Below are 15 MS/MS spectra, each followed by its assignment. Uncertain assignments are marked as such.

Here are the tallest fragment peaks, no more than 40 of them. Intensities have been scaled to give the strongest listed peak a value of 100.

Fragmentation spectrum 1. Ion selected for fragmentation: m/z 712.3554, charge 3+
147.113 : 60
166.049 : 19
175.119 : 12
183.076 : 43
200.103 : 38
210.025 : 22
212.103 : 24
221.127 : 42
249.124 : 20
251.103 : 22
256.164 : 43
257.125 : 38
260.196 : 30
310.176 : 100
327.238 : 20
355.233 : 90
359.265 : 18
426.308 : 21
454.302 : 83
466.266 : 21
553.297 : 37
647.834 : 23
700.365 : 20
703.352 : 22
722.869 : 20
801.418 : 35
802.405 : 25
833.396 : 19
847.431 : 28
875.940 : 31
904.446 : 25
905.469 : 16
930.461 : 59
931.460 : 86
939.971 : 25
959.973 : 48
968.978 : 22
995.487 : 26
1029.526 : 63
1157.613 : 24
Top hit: AQQNNVE[Carbamidomethyl]HKVETFSGVYK
Probability correct: 35%
Other contenders: AQQNNVEH[Carbamidomethyl]KVETFSGVYK, 20%; [Carbamidomethyl]-AQQNNVEHKVETFSGVYK, 15%; other, 30%
The site of the modification is ambiguous.
Annotated peaks for the leading candidate:
147.113 y1
183.076 b2-17
200.103 b2
221.127 int. TF-28
249.124 int. TF
257.125 int. QQ
310.176 y2
466.266 y4
553.297 y5
700.365 y6
801.418 y7
847.431 y14^2
904.446 y15^2
930.461 y8
959.973 y16-17^2
1029.526 y9
1157.613 y10

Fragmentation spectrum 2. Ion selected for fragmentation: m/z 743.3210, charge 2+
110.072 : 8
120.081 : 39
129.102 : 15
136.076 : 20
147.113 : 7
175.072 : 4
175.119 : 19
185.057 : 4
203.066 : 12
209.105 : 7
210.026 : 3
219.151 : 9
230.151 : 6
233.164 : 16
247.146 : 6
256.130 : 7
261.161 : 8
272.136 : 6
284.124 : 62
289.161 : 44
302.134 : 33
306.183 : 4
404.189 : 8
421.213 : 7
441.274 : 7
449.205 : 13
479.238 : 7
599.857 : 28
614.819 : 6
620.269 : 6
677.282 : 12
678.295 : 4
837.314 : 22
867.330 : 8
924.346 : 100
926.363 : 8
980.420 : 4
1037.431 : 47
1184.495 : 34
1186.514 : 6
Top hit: DSVFLSC[Carbamidomethyl]SE[Carbamidomethyl]DNR
Probability correct: 70%
Other contenders: other, 30%
Annotated peaks:
120.081 imm. F
175.072 a2
175.119 y1
185.057 b2-18
203.066 b2
219.151 int. VF-28
233.164 int. FL-28
247.146 int. VF
261.161 int. FL
272.136 y2-17
284.124 b3-18
289.161 y2
302.134 b3
404.189 y3
449.205 b4
677.282 y5
837.314 y6
924.346 y7
1037.431 y8
1184.495 y9

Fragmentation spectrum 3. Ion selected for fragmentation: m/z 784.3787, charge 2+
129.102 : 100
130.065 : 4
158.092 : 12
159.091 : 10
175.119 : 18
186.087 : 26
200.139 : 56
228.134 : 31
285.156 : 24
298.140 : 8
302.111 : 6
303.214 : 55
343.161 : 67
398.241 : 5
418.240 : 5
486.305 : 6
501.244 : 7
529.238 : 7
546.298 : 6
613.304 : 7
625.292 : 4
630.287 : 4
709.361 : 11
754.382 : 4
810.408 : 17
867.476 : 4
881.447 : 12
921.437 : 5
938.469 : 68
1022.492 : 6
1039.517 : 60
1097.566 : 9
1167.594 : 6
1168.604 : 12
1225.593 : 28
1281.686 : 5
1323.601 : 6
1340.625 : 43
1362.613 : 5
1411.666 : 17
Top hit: [Carbamidomethyl]-VADWTGATYQDKR
Probability correct: 85%
Other contenders: other, 15%
PTMs: carbamidomethylation on the N-terminus
Precursor mass error: +0.1 ppm
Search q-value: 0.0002
Source protein: Eukaryotic translation initiation factor 3 subunit D (EIF3D, O15371)
Annotated peaks:
129.102 a1
158.092 y1-17
159.091 imm. W
175.119 y1
200.139 a2
228.134 b2
302.111 int. DW
303.214 y2
343.161 b3
418.240 y3
501.244 a4
529.238 b4
546.298 y4
613.304 y10^2
630.287 b5
709.361 y5
810.408 y6
881.447 y7
921.437 y8-17
938.469 y8
1022.492 y9-17
1039.517 y9
1225.593 y10
1323.601 y11-17
1340.625 y11
1411.666 y12

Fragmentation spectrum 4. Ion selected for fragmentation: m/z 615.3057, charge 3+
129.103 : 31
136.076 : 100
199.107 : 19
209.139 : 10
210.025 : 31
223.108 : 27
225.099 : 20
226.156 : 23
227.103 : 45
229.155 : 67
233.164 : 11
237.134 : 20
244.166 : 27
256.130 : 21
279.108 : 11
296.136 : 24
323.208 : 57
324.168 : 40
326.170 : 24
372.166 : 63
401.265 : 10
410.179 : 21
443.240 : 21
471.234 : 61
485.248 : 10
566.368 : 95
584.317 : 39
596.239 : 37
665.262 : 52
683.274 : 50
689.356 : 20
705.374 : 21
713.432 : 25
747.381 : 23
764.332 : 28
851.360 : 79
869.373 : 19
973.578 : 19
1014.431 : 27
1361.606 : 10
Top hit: [Carbamidomethyl]-THNGESVSYLFSHVPL
Probability correct: 35%
Other contenders: TH[Carbamidomethyl]NGESVSYLFSHVPL, 5%; other, 60%
The site of the modification is ambiguous.
Annotated peaks for the leading candidate:
136.076 imm. Y
209.139 int. HV-28
225.099 b4-18^2
229.155 y2
237.134 int. HV
296.136 b2
324.168 int. SHV
372.166 int. FSH
410.179 b3
471.234 int. FSHV
485.248 int. LFSH
596.239 b5
665.262 b6-18
683.274 b6
689.356 y12^2
764.332 b7-18
851.360 b8-18
869.373 b8
1014.431 b9-18
1361.606 b12-18

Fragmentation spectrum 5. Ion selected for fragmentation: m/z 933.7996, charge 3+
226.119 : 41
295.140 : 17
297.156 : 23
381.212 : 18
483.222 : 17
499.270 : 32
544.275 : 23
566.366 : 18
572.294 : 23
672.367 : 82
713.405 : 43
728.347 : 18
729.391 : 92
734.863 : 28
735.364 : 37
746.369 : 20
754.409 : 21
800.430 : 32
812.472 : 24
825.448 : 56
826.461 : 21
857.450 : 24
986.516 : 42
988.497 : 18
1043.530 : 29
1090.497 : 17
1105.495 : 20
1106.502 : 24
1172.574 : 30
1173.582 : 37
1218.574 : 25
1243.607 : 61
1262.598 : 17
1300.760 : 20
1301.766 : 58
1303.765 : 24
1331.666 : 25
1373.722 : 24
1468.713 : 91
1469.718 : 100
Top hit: EKFGDQDVWILPQAE[Carbamidomethyl]WQPGETLR
Probability correct: 25%
Other contenders: EKFGDQDVWILPQAEWQPGE[Carbamidomethyl]TLR, 15%; other, 60%
The site of the modification is ambiguous.
Annotated peaks for the leading candidate:
297.156 int. PQA
483.222 int. PQAE[Carbamidomethyl]
672.367 y6
734.863 y12^2
735.364 y12^2 isotope
800.430 y7
986.516 y8
1105.495 b9
1106.502 b9 isotope
1172.574 y9
1173.582 y9 isotope
1218.574 b10
1243.607 y10
1262.598 y21-18^2
1331.666 b11
1468.713 y12
1469.718 y12 isotope

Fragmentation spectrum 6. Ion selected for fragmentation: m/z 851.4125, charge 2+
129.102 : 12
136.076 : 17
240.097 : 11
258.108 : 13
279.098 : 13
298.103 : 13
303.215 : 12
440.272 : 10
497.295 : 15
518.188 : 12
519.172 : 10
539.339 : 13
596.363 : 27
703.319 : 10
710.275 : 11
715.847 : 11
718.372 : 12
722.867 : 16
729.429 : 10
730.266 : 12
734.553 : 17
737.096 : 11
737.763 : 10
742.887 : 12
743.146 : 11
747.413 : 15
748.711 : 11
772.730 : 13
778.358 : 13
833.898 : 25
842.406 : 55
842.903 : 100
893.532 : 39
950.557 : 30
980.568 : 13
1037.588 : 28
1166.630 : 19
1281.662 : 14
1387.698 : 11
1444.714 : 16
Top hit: QEYDESGPSIVH[Carbamidomethyl]RK
Probability correct: 70%
Other contenders: other, 30%
Annotated peaks:
129.102 y1-18
136.076 imm. Y
240.097 b2-18
258.108 b2
279.098 int. YD
303.215 y2
497.295 y3
518.188 b4-18
519.172 b4-17
596.363 y4
722.867 y12^2
778.358 b13^2
842.406 precursor-18^2
842.903 precursor-17^2
893.532 y7
950.557 y8
1037.588 y9
1166.630 y10
1281.662 y11
1444.714 y12

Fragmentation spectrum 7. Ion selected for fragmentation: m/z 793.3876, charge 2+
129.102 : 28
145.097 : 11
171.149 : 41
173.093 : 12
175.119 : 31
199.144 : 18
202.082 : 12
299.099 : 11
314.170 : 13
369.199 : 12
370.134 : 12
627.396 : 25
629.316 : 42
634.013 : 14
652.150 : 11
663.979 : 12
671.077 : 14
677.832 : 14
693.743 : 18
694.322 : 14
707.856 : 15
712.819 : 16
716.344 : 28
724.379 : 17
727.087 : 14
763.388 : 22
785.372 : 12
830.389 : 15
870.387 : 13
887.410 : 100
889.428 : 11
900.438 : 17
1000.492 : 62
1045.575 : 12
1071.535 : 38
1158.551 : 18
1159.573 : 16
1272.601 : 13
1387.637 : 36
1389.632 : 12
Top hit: VVDNSALGNSPYH[Carbamidomethyl]R
Probability correct: 75%
Other contenders: other, 25%
Annotated peaks:
171.149 a2
175.119 y1
199.144 b2
202.082 int. NS
314.170 b3
369.199 y2
629.316 y4
694.322 y12^2
716.344 y5
830.389 y6
870.387 y7-17
887.410 y7
1000.492 y8
1071.535 y9
1158.551 y10
1272.601 y11
1387.637 y12

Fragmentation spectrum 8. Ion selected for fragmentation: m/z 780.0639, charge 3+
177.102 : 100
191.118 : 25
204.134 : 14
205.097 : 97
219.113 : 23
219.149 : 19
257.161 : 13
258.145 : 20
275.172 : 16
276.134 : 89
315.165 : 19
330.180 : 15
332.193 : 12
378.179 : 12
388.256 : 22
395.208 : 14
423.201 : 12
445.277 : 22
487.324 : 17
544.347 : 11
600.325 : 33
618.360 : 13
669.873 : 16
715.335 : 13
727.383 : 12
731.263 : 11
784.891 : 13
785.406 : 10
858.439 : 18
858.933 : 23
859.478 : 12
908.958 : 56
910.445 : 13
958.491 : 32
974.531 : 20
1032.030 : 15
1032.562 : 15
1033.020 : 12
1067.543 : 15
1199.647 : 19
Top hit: GFAFVTFDDH[Carbamidomethyl]DSVDKIVIQK
Probability correct: 25%
Other contenders: GFAFVTFDDHDSVDK[Carbamidomethyl]IVIQK, 20%; GFAFVTFDDHDSVD[Carbamidomethyl]KIVIQK, 10%; GFAFVTFDDHD[Carbamidomethyl]SVDKIVIQK, 10%; other, 35%
The site of the modification is ambiguous.
Annotated peaks for the leading candidate:
177.102 a2
191.118 int. FA-28
205.097 b2
219.113 int. FA
257.161 y2-18
258.145 y2-17
275.172 y2
276.134 b3
388.256 y3
395.208 a4
423.201 b4
487.324 y4
669.873 y11^2
727.383 y12^2
858.439 y14^2
858.933 y14^2 isotope
908.958 y15^2
958.491 y16^2
1032.030 y17^2
1067.543 y18^2

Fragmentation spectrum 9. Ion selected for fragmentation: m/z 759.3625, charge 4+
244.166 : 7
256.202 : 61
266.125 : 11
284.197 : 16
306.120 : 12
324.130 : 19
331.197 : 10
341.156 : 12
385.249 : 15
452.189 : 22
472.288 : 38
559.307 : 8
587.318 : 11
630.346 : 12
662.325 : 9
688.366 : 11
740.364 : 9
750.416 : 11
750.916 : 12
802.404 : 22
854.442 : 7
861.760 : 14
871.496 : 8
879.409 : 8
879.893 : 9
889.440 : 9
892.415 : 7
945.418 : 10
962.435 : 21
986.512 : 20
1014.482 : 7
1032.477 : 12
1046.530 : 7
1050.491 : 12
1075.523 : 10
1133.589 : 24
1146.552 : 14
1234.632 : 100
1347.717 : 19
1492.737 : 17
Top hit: no reliable match

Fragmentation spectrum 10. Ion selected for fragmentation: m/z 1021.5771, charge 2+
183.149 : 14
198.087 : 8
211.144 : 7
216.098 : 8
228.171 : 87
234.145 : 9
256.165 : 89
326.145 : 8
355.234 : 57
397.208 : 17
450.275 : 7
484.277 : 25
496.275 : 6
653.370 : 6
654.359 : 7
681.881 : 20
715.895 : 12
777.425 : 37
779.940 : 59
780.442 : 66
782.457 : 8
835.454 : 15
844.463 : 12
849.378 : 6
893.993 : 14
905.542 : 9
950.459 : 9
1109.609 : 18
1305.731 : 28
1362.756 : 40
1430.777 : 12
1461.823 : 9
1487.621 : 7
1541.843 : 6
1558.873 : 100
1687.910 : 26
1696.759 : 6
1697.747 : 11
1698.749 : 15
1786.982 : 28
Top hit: [Carbamidomethyl]-VVVEPVGPVGFKPETFRK
Probability correct: 70%
Other contenders: other, 30%
Annotated peaks:
228.171 a2
256.165 b2
355.234 b3
484.277 b4
653.370 y11^2
777.425 y6
779.940 y14^2
780.442 y14^2 isotope
835.454 y15-18^2
844.463 y15^2
893.993 y16^2
1109.609 y9
1305.731 y11
1461.823 y13
1541.843 y14-17
1558.873 y14
1687.910 y15
1786.982 y16

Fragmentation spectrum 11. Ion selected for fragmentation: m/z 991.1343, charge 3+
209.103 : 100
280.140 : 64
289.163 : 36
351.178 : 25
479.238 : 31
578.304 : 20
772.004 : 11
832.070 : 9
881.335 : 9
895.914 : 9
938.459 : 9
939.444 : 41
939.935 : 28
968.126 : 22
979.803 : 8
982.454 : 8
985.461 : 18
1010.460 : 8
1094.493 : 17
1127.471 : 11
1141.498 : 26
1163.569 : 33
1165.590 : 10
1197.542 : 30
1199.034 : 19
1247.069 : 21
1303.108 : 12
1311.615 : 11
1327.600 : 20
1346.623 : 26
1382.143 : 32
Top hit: AHAAQVTC[Propionamide]VAASPHKDSVFLSC[Carbamidomethyl]SEDNR
Probability correct: 35%
Other contenders: other, 65%
Annotated peaks:
209.103 b2
280.140 b3
289.163 y2
351.178 b4
479.238 b5
578.304 b6
895.914 y15^2
985.461 precursor-17^3
1010.460 y18^2
1127.471 y9
1163.569 b12-18
1197.542 y21^2
1247.069 y22^2
1346.623 y24^2
1382.143 y25^2

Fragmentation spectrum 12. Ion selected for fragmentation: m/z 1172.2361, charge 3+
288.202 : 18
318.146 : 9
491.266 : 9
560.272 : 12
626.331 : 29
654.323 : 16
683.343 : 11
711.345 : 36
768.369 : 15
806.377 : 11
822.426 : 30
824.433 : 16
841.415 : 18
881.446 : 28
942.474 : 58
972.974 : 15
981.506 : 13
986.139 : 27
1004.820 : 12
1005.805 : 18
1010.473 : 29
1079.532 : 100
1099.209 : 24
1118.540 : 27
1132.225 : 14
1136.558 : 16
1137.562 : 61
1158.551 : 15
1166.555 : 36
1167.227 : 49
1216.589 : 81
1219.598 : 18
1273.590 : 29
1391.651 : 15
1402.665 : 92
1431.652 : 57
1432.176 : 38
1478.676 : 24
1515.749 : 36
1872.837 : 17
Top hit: [Carbamidomethyl]-YPIEHGIITNWDDMEKIWHHTFYNELR
Probability correct: 35%
Other contenders: other, 65%
Annotated peaks:
288.202 y2
318.146 b2
560.272 b4
806.377 b13^2
822.426 y12^2
841.415 y6
942.474 y7
1079.532 y8
1166.555 precursor-17^3
1216.589 y9
1402.665 y10
1515.749 y11

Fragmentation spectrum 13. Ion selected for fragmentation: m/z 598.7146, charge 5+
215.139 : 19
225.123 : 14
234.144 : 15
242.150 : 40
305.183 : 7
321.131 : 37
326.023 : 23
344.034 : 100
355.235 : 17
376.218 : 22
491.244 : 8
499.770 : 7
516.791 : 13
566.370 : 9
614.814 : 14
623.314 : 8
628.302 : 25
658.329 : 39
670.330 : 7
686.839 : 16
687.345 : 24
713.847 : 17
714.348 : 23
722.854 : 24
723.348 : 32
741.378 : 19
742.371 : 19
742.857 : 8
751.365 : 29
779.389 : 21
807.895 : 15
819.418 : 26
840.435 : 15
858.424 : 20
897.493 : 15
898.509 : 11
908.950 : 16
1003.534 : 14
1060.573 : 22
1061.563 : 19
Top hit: LQLVK[Carbamidomethyl]EEYITSALESTEEKLHDAASK
Probability correct: 35%
Other contenders: LQLVKE[Carbamidomethyl]EYITSALESTEEKLHDAASK, 20%; LQLVKEE[Carbamidomethyl]YITSALESTEEKLHDAASK, 20%; other, 25%
The site of the modification is ambiguous.
Annotated peaks for the leading candidate:
215.139 int. IT
225.123 b2-17
234.144 y2
242.150 b2
305.183 y3
355.235 b3
376.218 y4
491.244 y5
499.770 y9^2
614.814 y11^2
628.302 y6
658.329 y12^2
713.847 y13-18^2
714.348 y13-17^2
722.854 y13^2
741.378 y7
779.389 y14^2
858.424 y16^2
897.493 b7
908.950 y17^2
1060.573 b8

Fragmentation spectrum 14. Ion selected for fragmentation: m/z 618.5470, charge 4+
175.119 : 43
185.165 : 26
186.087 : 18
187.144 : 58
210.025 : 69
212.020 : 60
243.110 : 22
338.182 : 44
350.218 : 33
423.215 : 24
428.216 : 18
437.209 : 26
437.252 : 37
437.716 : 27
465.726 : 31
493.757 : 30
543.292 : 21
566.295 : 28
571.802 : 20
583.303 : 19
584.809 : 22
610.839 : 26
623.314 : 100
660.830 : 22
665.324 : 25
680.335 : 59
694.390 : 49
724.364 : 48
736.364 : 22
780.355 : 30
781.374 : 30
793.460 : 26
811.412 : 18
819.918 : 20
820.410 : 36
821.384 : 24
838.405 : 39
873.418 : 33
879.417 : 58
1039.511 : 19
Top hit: unidentified

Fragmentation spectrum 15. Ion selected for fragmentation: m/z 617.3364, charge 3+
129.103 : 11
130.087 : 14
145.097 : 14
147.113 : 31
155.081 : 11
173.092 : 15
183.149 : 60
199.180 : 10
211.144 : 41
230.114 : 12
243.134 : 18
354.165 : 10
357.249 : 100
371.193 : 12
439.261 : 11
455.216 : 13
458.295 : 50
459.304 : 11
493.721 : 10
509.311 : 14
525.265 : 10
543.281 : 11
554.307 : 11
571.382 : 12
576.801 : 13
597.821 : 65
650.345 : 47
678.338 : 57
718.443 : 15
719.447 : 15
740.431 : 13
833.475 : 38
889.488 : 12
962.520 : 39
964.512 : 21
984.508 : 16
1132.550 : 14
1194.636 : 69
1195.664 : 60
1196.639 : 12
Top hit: ATQELIPIEDFITPLK with a sodium ion in place of a proton (+21.982 Da) (unlocalised)
Probability correct: 90%
Source protein: Large ribosomal subunit protein mL40 (MRPL40, Q9NQ50)
Annotated peaks:
129.103 y1-18
130.087 y1-17
145.097 a2
147.113 y1
155.081 b2-18
173.092 b2
183.149 int. IP-28
211.144 int. IP
230.114 int. TQ
243.134 int. EL
357.249 y3
371.193 int. QEL
458.295 y4
525.265 b5-18
543.281 b5
571.382 y5
597.821 y10^2
718.443 y6
833.475 y7
984.508 y8
1132.550 b10
1194.636 y10

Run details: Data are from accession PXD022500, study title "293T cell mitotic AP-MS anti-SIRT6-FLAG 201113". Material from Homo sapiens was analysed. The study asks how SIRT6 and the anaphase-promoting complex (APC/C) regulate each other during mitosis. HEK293T cells stably expressing FLAG-tagged SIRT6 or an empty vector were arrested in mitosis with paclitaxel, and anti-FLAG immunoprecipitates were analysed by affinity purification mass spectrometry to find SIRT6 interaction partners. The sample: strain: HEK293T; material: cells; treatment: paclitaxel (mitotic arrest); time: mitosis; medium: DMEM with 10% fetal bovine serum; extract: anti-FLAG immunoprecipitation, in-gel digest. Enzymatic digestion was performed using trypsin. Instrument: Q Exactive HF (fragmentation by HCD).